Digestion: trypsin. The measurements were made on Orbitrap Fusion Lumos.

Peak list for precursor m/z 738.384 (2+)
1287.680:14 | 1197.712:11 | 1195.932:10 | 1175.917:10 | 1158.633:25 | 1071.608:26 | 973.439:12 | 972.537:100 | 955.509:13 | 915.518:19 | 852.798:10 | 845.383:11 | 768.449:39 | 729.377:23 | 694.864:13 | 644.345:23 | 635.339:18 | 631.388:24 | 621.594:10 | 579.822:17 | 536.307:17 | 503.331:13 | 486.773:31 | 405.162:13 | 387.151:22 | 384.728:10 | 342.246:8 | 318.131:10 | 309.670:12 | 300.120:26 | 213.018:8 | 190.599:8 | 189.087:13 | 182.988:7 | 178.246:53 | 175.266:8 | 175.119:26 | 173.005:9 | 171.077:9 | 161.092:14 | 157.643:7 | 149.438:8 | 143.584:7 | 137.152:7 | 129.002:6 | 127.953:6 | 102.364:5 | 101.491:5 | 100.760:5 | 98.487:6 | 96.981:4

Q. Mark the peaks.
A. 175.119 is y1+, 503.331 is y4+, 631.388 is y5+, 768.449 is y6+, 384.728 is y6++, 915.518 is y7+, 972.537 is y8+, 486.773 is y8++, 1071.608 is y9+, 536.307 is y9++, 1158.633 is y10+, 579.822 is y10++, 1287.680 is y11+, 644.345 is y11++, 694.864 is y12++, 189.087 is b2+, 318.131 is b3+, 405.162 is b4+, 845.383 is b8+, 973.439 is b9+, 955.509 is y8-NH3+, 635.339 is y11-H2O++, 171.077 is b2-H2O+, 300.120 is b3-H2O+, 387.151 is b4-H2O+, 161.092 is a2+, 729.377 is parent-H2O++

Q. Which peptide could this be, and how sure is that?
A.
- STESVGFHQSLKR: near certain, 99%

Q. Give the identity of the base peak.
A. That peak, m/z 972.537, is y8+: the last 8 residues (GFHQSLKR), charge 1+.

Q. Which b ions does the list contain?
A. b2, b3, b4, b8 and b9.